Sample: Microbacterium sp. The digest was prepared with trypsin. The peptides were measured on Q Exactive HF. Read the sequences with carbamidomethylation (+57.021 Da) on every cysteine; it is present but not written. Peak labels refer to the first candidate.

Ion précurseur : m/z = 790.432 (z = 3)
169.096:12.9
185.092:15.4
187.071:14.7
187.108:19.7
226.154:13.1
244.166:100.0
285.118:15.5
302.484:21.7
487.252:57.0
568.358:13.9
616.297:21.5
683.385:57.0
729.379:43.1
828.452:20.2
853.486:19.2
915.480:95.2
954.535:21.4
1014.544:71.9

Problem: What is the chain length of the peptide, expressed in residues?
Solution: Residue count: 24.

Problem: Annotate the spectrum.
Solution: {"244.17": "y2", "187.11": "y3 2+", "487.25": "y5", "616.30": "y6", "729.38": "y7", "828.45": "y8", "915.48": "y9", "1014.54": "y10", "568.36": "b6", "683.39": "b7", "853.49": "b9", "954.54": "b10", "226.15": "y2-H2O", "187.07": "int EG"}

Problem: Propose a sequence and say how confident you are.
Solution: ARAVGIDLGTTNSVVSVLEGGEPK - fairly high, 90%

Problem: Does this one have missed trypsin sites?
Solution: Uncut after R2; total 1.